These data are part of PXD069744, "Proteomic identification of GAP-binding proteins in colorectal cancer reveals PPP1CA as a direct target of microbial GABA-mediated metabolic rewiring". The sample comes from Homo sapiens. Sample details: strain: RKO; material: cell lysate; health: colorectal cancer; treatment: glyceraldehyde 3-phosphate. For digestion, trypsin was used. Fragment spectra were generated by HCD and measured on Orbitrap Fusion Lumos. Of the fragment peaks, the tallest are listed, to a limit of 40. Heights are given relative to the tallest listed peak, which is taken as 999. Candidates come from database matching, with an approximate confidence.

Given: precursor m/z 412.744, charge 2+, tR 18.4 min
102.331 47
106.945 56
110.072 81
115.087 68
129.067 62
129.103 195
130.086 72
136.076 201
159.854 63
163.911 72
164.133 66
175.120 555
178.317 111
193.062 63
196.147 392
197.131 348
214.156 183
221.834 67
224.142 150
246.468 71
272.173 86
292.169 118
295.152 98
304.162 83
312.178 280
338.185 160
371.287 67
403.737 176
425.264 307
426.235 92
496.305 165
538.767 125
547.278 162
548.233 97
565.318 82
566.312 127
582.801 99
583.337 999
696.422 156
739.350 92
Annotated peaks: immonium H = 110.072; y1 = 175.120; a2 = 214.156; b2-H2O = 224.142; y5^2 = 292.169; y2-NH3 = 295.152; y2 = 312.178; prec-H2O^2 = 403.737; y3 = 425.264; y4 = 496.305; y5-H2O = 565.318; y5-NH3 = 566.312; y5 = 583.337; y6 = 696.422
Likeliest peptide: QLSALHR, 0.99
PTMs: none
Molecular formula: C35H61N13O10
Matched intensity: 54%
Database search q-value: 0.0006
Source protein: Large ribosomal subunit protein eL15 (RPL15, P61313)
Residues: 32-38
Organism: Homo sapiens
Precursor neutral mass: 823.473 Da
Residues whose order the peaks leave open: none